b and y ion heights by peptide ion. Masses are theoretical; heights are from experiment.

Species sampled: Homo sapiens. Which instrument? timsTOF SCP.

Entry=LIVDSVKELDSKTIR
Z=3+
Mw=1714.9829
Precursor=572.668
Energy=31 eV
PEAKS
(227.175 46) b2
(288.203 24) y2
(302.692 50) y5^2
(326.244 43) b3
(389.251 51) y3
(441.271 40) b4
(442.758 14) b8^2
(481.269 33) y8^2
(517.346 21) y4
(545.317 100) y9^2
(594.851 34) y10^2
(604.378 45) y5
(627.371 30) b6
(638.367 57) y11^2
(695.880 28) y12^2
(719.405 46) y6
(745.415 53) y13^2
(771.443 43) b14^2
(801.957 34) y14^2
(832.489 38) y7
(884.509 15) b8
(961.531 36) y8
(1089.626 19) y9
END

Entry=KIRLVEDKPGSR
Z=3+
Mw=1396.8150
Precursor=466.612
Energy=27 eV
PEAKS
(330.177 64) y6^2
(416.225 100) y4
(491.806 86) b8^2
(500.775 51) y9^2
(544.320 16) y5
(659.347 52) y6
(739.482 42) b6
(788.390 8) y7
(854.509 16) b7
END

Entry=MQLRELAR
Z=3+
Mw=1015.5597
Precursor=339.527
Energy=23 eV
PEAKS
(246.156 60) y2
(260.106 54) b2
(322.696 53) y5^2
(359.240 78) y3
(379.238 100) y6^2
(443.267 91) y7^2
(488.283 96) y4
(529.292 68) b4
END

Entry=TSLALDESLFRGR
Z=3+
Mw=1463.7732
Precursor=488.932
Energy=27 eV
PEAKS
(232.140 41) y2
(302.171 49) b3
(324.701 35) y5^2
(368.217 56) y6^2
(373.208 63) b4
(388.242 63) y3
(432.738 24) y7^2
(490.251 96) y8^2
(535.310 17) y4
(546.793 75) y9^2
(582.312 100) y10^2
(617.327 31) b11^2
(638.854 69) y11^2
(648.394 7) y5
(682.370 26) y12^2
(730.362 27) b7
(735.426 30) y6
(1163.617 21) y10
END